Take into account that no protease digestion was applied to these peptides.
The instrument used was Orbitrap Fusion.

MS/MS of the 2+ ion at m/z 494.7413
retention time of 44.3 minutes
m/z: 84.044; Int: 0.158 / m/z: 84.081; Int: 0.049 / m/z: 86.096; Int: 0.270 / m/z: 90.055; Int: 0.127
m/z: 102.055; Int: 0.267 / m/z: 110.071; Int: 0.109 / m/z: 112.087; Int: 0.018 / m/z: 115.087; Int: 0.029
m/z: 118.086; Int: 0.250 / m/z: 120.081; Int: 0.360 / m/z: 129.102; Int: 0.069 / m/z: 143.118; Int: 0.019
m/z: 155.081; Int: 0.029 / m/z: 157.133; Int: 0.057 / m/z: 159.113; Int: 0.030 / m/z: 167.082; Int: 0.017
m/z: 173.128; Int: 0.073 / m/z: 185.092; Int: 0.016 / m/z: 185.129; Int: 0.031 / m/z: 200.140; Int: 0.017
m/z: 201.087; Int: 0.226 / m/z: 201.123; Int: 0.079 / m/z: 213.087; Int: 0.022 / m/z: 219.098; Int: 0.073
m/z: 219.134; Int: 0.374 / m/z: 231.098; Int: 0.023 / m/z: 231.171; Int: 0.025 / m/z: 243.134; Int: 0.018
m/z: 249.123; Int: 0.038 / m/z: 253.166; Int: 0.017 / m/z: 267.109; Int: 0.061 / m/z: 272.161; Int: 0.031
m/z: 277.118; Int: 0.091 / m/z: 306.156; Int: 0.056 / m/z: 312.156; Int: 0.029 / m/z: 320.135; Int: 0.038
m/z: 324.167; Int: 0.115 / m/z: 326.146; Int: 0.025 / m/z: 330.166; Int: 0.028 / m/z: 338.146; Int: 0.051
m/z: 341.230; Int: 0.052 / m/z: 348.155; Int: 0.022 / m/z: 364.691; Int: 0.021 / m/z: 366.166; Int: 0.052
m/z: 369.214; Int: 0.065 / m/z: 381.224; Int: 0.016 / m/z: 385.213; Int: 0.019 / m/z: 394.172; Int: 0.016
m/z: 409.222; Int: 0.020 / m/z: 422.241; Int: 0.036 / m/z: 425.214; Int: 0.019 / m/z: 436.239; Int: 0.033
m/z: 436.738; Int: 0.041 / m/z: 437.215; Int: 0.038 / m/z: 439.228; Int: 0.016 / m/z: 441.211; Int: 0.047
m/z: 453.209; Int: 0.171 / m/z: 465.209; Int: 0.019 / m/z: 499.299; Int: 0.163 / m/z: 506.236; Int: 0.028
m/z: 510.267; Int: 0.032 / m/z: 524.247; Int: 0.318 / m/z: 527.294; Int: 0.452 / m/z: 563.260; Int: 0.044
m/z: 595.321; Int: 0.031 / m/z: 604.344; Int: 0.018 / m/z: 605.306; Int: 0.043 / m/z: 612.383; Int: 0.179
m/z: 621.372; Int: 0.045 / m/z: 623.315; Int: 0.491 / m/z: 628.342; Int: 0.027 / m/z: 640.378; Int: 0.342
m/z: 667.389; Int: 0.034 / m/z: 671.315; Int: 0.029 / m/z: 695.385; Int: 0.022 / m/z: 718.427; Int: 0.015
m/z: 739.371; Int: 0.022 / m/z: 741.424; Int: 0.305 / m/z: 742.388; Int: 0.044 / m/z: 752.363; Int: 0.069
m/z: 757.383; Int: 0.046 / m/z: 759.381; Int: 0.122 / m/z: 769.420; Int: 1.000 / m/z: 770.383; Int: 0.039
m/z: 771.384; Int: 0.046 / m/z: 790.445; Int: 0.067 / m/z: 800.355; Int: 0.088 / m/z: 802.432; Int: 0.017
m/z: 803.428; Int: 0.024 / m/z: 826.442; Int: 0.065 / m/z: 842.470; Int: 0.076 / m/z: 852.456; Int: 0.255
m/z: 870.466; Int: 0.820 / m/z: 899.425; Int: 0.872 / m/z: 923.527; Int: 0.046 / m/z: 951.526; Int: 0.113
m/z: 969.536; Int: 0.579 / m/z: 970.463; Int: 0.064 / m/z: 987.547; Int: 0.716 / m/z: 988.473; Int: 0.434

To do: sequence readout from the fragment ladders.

The precursor sits at m/z 494.7413 with charge 2+, so the neutral mass is 987.468 Da.

The y-ion series, read from the C-terminus, with a start of 19.018 (water plus a proton):
y1 90.055: +71.037 = A
y2 219.098: +129.043 = E
y3 366.166: +147.068 = F
From: last y ion; to: whole peptide (MH+); difference: 622.31 = a gap, not read here

b-ion series, N-terminus onward, starting at 1.007 (a proton):
b? 324.167: +323.160 = a gap, not read here
b? 453.209: +129.042 = E
b? 524.247: +71.038 = A
b? 623.315: +99.068 = V
b? 770.383: +147.068 = F
b? 899.425: +129.042 = E
Remainder from the last b ion to MH+ minus water: 71.04 = A

Reading, N- to C-terminus: {323.160}EAVFEA (unresolved stretches are given as masses).

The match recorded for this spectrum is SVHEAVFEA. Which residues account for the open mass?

Gap 323.160 -> SVH (323.159)
Calculated mass 987.466 Da; observed 987.468 Da.

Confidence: almost certain, 99%
Ion assignments: 84.044 is immonium E-H2O, 90.055 is y1, 102.055 is immonium E, 110.071 is immonium H, 120.081 is immonium F, 159.113 is a2, 201.087 is y2-H2O, 219.098 is y2, 306.156 is b3-H2O, 320.135 is internal-HEA-H2O, 324.167 is b3, 338.146 is internal-HEA, 348.155 is y3-H2O, 366.166 is y3, 425.214 is a4, 437.215 is internal-VHEA, 441.211 is b8-H2O(2+), 453.209 is b4, 506.236 is b5-H2O, 524.247 is b5, 595.321 is a6, 605.306 is b6-H2O, 623.315 is b6, 742.388 is a7, 770.383 is b7, 899.425 is b8, 988.473 is p
Further peaks fit a co-eluting peptide: KAPPNLPPGV (2+), giving 118.086 is y1, 200.140 is b2, 272.161 is y3, 369.214 is y4, 621.372 is b6, 718.427 is b7, 790.445 is y8